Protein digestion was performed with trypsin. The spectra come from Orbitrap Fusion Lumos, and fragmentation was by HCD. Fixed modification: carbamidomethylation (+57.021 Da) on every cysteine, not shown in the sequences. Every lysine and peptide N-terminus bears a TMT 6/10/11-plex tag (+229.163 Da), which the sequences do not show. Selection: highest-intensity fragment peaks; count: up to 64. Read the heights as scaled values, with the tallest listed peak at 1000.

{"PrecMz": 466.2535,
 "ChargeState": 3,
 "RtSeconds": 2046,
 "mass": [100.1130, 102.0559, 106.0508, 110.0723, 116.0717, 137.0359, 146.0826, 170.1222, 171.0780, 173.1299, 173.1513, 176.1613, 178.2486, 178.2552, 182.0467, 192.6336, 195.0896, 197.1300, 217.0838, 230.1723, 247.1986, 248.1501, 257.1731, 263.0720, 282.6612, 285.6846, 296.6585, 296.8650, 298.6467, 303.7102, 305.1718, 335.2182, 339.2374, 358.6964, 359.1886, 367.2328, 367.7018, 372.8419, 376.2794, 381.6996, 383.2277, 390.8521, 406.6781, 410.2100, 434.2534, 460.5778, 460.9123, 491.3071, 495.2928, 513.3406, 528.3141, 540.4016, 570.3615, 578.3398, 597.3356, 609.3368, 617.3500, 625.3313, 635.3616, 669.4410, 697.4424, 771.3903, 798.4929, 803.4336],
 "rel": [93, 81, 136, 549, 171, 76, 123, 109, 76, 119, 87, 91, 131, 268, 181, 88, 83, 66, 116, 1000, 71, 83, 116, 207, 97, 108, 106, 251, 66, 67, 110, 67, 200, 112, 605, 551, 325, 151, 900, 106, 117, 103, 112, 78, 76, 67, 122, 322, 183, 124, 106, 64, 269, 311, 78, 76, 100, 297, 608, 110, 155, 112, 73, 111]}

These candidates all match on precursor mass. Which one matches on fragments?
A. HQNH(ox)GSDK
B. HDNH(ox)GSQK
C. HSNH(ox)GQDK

The answer is A.

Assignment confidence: 90%
Fragment ions: [(230.1723, "whole tag"), (376.2794, "y1"), (635.3616, "y4"), (367.2328, "b1"), (110.0723, "immonium H"), (491.3071, "y2"), (578.3398, "y3"), (339.2374, "a1"), (495.2928, "b2"), (771.3903, "y5-NH3"), (305.1718, "b3 2+"), (296.6585, "b3-NH3 2+"), (381.6996, "b4 2+"), (617.3500, "y4-H2O"), (248.1501, "b2 2+"), (410.2100, "b5 2+"), (609.3368, "b3"), (460.5778, "p-NH3 3+")]